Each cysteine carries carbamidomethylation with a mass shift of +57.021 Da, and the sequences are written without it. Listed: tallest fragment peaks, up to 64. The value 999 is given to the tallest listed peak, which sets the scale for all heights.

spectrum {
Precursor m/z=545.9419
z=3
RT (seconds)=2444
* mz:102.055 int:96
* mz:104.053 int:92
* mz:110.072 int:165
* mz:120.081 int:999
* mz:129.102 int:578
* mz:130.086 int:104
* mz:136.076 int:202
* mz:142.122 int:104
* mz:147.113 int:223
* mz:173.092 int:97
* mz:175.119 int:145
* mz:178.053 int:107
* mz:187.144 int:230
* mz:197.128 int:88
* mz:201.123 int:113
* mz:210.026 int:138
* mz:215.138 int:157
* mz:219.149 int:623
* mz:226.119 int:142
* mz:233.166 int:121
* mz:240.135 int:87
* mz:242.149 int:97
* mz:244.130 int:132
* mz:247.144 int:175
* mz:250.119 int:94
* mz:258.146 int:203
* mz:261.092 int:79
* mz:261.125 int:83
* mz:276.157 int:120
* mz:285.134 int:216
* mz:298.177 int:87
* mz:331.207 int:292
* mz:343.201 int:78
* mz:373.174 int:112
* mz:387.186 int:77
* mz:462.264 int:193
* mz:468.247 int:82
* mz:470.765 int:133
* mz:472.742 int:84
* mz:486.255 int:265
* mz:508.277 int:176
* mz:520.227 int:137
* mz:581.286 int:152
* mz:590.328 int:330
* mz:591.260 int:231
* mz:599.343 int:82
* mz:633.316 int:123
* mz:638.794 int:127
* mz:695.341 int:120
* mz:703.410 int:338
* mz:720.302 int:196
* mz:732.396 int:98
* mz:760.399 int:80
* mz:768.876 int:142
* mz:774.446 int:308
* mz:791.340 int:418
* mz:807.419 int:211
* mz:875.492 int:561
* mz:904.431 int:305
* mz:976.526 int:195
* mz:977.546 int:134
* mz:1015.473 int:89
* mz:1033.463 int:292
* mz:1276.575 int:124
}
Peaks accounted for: imm(F) 120.081; a2 219.149; y1-H2O 129.102; y7 791.340; y8 904.431; y9 1033.463; internal IDKE 486.255; y5 591.260; y1 147.113; y2-H2O 258.146; y6 720.302; b2 247.144; y10 2+ 581.286; y13 2+ 768.876; y4 520.227; internal DK 244.130; y11 2+ 638.794; y11 1276.575; y12 2+ 695.341; y2 276.157; internal DKE 373.174; y1-NH3 130.086; b6 732.396; imm(E) 102.055; y9-H2O 1015.473; y3-H2O 387.186
Hits:
1. VFIDKEIAEADEEK: 99%
PTMs: none
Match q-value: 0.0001
Further peaks fit a co-eluting peptide: ITTALQSLSR (2+, m/z 545.32): y1 175.119; b2 215.138; y4 462.264; y5 590.328; y6 703.410; y7 774.446; y8 875.492

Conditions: The enzyme used for digestion was trypsin. Instrument: Q Exactive (fragmentation by HCD).